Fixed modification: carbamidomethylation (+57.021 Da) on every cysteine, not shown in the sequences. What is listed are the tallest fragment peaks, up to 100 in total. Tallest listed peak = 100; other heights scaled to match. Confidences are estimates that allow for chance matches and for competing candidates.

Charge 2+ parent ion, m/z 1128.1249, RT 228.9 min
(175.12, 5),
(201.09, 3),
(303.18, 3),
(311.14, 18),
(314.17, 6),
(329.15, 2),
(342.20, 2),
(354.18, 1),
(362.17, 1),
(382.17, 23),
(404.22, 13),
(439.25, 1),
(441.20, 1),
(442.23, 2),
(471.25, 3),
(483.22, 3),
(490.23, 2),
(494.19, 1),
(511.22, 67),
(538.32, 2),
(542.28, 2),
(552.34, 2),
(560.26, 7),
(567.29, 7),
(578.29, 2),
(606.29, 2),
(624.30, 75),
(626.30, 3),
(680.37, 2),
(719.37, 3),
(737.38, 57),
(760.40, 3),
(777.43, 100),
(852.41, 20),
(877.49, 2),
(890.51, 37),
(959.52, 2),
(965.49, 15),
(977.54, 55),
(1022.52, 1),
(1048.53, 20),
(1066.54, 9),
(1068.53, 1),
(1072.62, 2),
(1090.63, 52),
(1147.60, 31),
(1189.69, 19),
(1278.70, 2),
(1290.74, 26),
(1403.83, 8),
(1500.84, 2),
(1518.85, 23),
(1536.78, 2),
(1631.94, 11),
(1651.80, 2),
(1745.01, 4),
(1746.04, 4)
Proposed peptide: (pyro)-QAQAELIDLTVLSLPLYTQR
Conf.: confident, 99%
Formula: C102H167N25O32 | Precursor mass error: +6.4 ppm | Explained intensity: 95% | Backbone bonds with an ion: 17 of 19 | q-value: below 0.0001 | Observed mass: 2254.235 Da
Fragment annotation: 175.12 -> y1+, 201.09 -> int. AE, 303.18 -> y2+, 311.14 -> b3+, 314.17 -> int. AEL, 329.15 -> int. QAE, 342.20 -> int. LID, 354.18 -> a4+, 382.17 -> b4+, 404.22 -> y3+, 442.23 -> int. QAEL, 471.25 -> int. ELID, 483.22 -> a5+, 494.19 -> b5-NH3+, 511.22 -> b5+, 567.29 -> y4+, 606.29 -> b6-H2O+, 624.30 -> b6+, 680.37 -> y5+, 719.37 -> b7-H2O+, 737.38 -> b7+, 760.40 -> y6-NH3+, 777.43 -> y6+, 852.41 -> b8+, 890.51 -> y7+, 959.52 -> y8-H2O+, 965.49 -> b9+, 977.54 -> y8+, 1048.53 -> b10-H2O+, 1066.54 -> b10+, 1090.63 -> y9+, 1147.60 -> b11-H2O+, 1189.69 -> y10+, 1278.70 -> b12+, 1290.74 -> y11+, 1403.83 -> y12+, 1500.84 -> y13-H2O+, 1518.85 -> y13+, 1631.94 -> y14+, 1745.01 -> y15+

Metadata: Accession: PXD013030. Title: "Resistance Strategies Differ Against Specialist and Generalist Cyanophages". Sample details: organism: Synechococcus; treatment: cyanophage infection. Cleaved with trypsin. Acquisition: HCD on Q Exactive.